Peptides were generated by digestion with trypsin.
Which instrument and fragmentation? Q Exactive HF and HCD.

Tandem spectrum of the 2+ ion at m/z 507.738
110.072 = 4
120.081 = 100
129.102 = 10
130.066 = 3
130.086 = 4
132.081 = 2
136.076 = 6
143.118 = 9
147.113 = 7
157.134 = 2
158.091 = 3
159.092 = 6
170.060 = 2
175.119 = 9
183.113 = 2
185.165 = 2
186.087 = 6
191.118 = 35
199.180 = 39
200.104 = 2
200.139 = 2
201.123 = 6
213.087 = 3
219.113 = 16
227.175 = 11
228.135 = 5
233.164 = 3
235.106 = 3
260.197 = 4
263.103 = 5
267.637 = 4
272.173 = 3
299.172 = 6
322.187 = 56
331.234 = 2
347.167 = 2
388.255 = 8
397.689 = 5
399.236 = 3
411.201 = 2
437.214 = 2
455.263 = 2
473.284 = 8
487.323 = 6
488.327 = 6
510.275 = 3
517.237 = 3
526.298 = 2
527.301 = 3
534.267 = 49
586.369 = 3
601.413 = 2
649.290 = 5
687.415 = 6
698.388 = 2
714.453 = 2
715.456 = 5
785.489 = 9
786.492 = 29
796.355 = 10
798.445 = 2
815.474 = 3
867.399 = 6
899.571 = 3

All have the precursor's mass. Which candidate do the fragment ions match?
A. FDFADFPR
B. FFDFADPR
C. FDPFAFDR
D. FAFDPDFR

Option: D; peptide: FAFDPDFR.

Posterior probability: 99%
Peak annotations: 120.081 [F immonium]; 158.091 [y1-NH3+]; 175.119 [y1+]; 191.118 [a2+]; 213.087 [internal DP]; 219.113 [b2+]; 235.106 [internal FD-CO]; 263.103 [internal FD]; 267.637 [y4++]; 322.187 [y2+]; 437.214 [y3+]; 517.237 [y4-NH3+]; 534.267 [y4+]; 649.290 [y5+]; 796.355 [y6+]; 867.399 [y7+]